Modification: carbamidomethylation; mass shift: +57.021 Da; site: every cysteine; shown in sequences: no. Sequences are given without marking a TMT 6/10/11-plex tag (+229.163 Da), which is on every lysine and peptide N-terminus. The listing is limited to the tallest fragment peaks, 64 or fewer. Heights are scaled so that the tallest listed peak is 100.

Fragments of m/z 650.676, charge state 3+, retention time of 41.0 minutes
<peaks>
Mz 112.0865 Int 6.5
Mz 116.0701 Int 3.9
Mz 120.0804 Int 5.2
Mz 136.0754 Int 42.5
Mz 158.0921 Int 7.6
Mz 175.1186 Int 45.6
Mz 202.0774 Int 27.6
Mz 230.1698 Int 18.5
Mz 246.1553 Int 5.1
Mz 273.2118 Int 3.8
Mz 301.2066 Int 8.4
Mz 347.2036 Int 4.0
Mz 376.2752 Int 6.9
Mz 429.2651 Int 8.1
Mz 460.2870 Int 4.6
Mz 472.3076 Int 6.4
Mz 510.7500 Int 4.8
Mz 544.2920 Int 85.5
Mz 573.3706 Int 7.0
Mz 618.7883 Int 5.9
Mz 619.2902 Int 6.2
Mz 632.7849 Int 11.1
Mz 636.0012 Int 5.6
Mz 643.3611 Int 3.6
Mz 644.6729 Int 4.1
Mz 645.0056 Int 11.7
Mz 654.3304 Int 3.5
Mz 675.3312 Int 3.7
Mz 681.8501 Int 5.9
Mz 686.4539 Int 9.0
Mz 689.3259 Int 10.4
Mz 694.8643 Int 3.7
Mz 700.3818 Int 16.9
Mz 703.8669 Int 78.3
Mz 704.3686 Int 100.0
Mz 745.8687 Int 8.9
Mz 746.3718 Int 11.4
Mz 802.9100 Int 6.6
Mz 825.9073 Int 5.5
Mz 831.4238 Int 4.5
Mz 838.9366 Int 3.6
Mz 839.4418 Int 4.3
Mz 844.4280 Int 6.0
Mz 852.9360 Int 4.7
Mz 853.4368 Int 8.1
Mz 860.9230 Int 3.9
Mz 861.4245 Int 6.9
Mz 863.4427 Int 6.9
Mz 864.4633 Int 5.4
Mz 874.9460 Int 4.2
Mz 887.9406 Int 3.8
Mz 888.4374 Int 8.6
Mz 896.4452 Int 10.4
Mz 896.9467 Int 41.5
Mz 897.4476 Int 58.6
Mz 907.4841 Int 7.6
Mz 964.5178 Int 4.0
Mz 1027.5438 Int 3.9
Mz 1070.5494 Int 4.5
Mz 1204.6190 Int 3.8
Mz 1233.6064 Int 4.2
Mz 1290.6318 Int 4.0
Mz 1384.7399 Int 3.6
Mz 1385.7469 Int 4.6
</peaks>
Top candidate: AQDVGYYSELILTAR plus a sodium ion in place of a proton (+21.982 Da), site not determined, 90%
Peak annotations:
* 112.09 = immonium R-NH3
* 136.08 = immonium Y
* 158.09 = y1-NH3
* 175.12 = y1
* 230.17 = whole tag
* 246.16 = y2
* 273.21 = a1
* 301.21 = b1
* 347.20 = y3
* 429.27 = b2
* 460.29 = y4
* 544.29 = b3
* 573.37 = y5
* 643.36 = b4
* 644.67 = precursor-H2O³⁺
* 645.01 = precursor-NH3³⁺
* 654.33 = y11²⁺
* 686.45 = y6
* 694.86 = y12-H2O²⁺
* 700.38 = b5
* 703.87 = y12²⁺
* 704.37 = y12²⁺ M+1
* 863.44 = b6
* 907.48 = y8-NH3
* 1070.55 = y9-NH3
* 1233.61 = y10-NH3
* 1290.63 = y11-NH3

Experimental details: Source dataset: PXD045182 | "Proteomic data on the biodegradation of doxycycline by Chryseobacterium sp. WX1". Sample source (organism): Chryseobacterium sp. P567. Conditions of this sample: strain: WX1; material: cells; time: 24 h; medium: doxycycline degradation medium. The digest was prepared with trypsin. Instrument used: Orbitrap Exploris 480. Fragmentation used: HCD.